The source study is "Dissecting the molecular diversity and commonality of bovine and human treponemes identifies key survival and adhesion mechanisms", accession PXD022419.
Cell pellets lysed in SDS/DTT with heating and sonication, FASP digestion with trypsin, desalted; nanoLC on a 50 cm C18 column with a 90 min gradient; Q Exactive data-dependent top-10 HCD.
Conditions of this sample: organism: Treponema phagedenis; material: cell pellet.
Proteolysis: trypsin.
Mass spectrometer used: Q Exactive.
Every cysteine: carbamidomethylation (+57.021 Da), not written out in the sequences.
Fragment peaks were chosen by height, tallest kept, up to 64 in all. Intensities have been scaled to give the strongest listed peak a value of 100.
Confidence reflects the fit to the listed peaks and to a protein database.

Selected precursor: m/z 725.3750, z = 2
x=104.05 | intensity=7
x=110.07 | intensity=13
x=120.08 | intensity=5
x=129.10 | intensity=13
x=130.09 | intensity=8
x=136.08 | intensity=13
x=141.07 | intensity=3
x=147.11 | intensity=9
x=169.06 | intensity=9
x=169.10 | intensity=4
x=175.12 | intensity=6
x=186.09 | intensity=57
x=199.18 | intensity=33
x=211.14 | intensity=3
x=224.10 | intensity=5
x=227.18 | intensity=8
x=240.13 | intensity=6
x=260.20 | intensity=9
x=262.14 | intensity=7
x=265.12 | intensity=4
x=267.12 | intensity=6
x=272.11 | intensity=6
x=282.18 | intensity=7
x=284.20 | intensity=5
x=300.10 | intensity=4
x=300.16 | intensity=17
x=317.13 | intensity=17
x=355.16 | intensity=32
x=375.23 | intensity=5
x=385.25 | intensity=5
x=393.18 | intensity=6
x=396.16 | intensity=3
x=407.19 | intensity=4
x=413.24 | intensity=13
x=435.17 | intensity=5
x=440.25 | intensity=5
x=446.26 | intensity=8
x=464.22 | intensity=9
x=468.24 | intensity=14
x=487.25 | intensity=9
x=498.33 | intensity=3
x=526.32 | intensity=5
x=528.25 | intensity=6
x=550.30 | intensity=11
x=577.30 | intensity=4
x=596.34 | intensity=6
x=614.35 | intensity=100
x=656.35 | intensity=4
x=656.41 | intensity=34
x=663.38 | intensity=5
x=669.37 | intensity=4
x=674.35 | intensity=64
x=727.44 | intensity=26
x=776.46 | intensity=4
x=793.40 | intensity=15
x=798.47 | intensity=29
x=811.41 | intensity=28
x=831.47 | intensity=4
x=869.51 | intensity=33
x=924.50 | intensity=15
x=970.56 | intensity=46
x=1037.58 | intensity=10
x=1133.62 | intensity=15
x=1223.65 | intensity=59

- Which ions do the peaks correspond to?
    147.11 y1 +K
  260.20 y2 +L
  375.23 y3 +D
  446.26 y4 +A
  614.35 y6 +PA
  727.44 y7 +L
  798.47 y8 +A
  869.51 y9 +A
  970.56 y10 +T
  1133.62 y11 +Y
  186.09 b2 +AN
  317.13 b3 +M
  129.10 y1-H2O
  130.09 y1-NH3
  596.34 y6-H2O
  169.06 b2-NH3
  300.10 b3-NH3
  169.10 int PA
  211.14 int LP
  240.13 int PAA
  265.12 int YT
  282.18 int ALP
  300.16 int ADL
  355.16 int PAAD
  396.16 int MYT
  407.19 int YTAA
  468.24 int PAADL
  104.05 imm(M)
  136.08 imm(Y)

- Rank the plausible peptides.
  ANMYTAALPAADLK (prob. 99%)
Probable second peptide in the scan: IIGELIHPIAMDK (2+), giving b2 227.18, y2 262.14, b3 284.20, y3 393.18, b4 413.24, y4 464.22, b5 526.32, y5 577.30, y6 674.35, b7 776.46, y7 811.41, y8 924.50, y9 1037.58, y11 1223.65